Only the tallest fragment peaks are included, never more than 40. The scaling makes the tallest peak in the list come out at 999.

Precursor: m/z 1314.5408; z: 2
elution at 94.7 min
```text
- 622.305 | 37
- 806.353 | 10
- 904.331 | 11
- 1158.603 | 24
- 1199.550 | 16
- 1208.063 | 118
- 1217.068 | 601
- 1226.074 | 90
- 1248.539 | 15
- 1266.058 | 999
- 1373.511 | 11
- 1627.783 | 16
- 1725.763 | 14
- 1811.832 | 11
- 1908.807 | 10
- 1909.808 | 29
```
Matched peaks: 622.305: b3; 1158.603: y7; 904.331: b5; 1908.807: y13-H3PO4; 806.353: b5-H3PO4
Candidate sequences: {"[+229.1629]-YNDS[+79.9663]DFS[+79.9663]HDNYINYDK[+229.1629]": "weak, 60%", "other": "weak, 40%"}
Measured neutral mass: 2627.067 Da

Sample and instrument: The specimen is from Plasmodium falciparum 3D7. The sample: strain: 3D7 DiCre PP7-HA:loxP; material: schizonts (saponin-lysed parasite pellet); medium: RPMI 1640 with Albumax II in human erythrocytes; extract: SMOAC phosphopeptide enrichment, basic reversed-phase fractionation; tmt channels: vehicle (DMSO) vs rapamycin-induced PP7 disruption, 5 each; fraction: fraction 4. enzyme=trypsin. MS/MS on Orbitrap Eclipse, fragmentation by CID.